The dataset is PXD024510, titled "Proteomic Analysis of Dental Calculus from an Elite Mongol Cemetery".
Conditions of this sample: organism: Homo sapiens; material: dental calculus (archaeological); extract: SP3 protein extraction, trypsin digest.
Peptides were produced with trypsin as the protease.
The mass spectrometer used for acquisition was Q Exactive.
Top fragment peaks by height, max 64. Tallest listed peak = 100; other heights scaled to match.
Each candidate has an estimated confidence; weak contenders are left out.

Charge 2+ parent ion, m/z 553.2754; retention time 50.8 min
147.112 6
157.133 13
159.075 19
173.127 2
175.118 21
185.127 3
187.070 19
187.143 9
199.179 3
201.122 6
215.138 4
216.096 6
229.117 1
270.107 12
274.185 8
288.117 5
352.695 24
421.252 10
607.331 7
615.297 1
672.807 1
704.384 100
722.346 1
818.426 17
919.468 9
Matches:
#1 DATNPWFVR (99%)
Modified residues: none; Chemical formula: C51H72N14O14; Calculated mass: 1104.5352 Da; Precursor mass error: +0.9 ppm; Share of listed intensity explained: 83%; Bond coverage: 7 of 8; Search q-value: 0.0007; Order not shown by the fragments: D1-A2
Assigned peaks:
m/z 704.384: y5
m/z 352.695: y5++
m/z 175.118: y1
m/z 159.075: a2
m/z 187.070: b2
m/z 818.426: y6
m/z 270.107: b3-H2O
m/z 421.252: y3
m/z 919.468: y7
m/z 274.185: y2
m/z 607.331: y4
m/z 216.096: int TN
m/z 288.117: b3